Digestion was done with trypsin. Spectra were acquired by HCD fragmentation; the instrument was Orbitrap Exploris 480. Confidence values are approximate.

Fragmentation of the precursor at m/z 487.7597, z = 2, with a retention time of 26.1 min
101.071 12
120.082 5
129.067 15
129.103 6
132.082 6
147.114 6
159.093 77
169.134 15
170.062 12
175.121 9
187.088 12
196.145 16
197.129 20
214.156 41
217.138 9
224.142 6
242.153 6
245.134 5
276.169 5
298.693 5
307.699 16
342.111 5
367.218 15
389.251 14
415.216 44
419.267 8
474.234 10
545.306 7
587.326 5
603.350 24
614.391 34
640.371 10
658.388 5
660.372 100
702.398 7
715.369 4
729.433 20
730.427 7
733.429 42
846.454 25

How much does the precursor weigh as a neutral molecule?
Computed: 973.505 Da. Method: (m/z − 1.00728) × 2.

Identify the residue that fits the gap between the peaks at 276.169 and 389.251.
Between the peaks lies a gap of 113.082, matching leucine or isoleucine (L/I), for which the residue mass is 113.084.

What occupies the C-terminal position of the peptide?
R, arginine.

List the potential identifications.
GAWGDVLTR
Chance of being right: 99%
Could also be: none in contention

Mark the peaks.
y1 +R 175.121, y2 +T 276.169, y3 +L 389.251, y5 +DV 603.350, y6 +G 660.372, y7 +W 846.454, b2 +GA 129.067, y7-NH3^2 415.216, a2 101.071, imm W 159.093

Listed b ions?
b2.

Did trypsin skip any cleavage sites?
Missed cleavages: none.